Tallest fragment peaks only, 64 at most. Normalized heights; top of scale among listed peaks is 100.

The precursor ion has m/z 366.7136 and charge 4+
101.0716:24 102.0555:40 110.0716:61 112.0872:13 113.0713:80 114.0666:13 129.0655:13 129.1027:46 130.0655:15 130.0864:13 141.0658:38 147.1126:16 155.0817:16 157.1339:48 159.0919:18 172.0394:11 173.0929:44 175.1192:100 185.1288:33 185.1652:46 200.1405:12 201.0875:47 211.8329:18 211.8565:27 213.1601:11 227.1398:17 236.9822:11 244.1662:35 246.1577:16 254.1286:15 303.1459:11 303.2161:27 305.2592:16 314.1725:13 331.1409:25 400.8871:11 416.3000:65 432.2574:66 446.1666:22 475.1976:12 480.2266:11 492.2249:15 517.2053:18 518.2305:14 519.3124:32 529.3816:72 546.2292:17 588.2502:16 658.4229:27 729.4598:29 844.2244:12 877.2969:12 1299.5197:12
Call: NLHDAAIAEILKR [near certain, 99%]
PTMs: none; Elemental formula: C64H110N20O19; Protein match: Aspartate--tRNA(Asp/Asn) ligase (aspS, Q0KEG8); Position in protein: 376-388; Species: Cupriavidus necator; Observed mass: 1462.825 Da; Order taken from the database: N1-D4, A5-I7
Annotated peaks: 102.0555 imm. E, 110.0716 imm. H, 112.0872 imm. R-NH3, 175.1192 y1, 200.1405 a2, 303.2161 y2, 314.1725 int IAE, 416.3000 y3, 480.2266 b4, 529.3816 y4, 658.4229 y5, 729.4598 y6

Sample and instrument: organism=Cupriavidus necator H16. Biotinylated promoter DNA on streptavidin magnetic beads pulled down proteins from French-press lysates. Eluates were separated by SDS-PAGE, then in-gel reduced, alkylated and trypsin-digested, and desalted on C18 StageTips. Analysis used a 50 cm C18 nanoLC column on a Q Exactive HF, DDA top10 HCD. Sample details: strain: Re2058/pCB113 (derived from H16); material: promoter pull-down eluate from crude protein extract; medium: mineral salts medium with canola oil and urea; treatment: promoter DNA pull-down. Cleaved with trypsin. Tandem mass spectra were obtained on Q Exactive HF. Peaks come from MaxQuant's processed lists, in which most multiply charged fragments are given as 1+.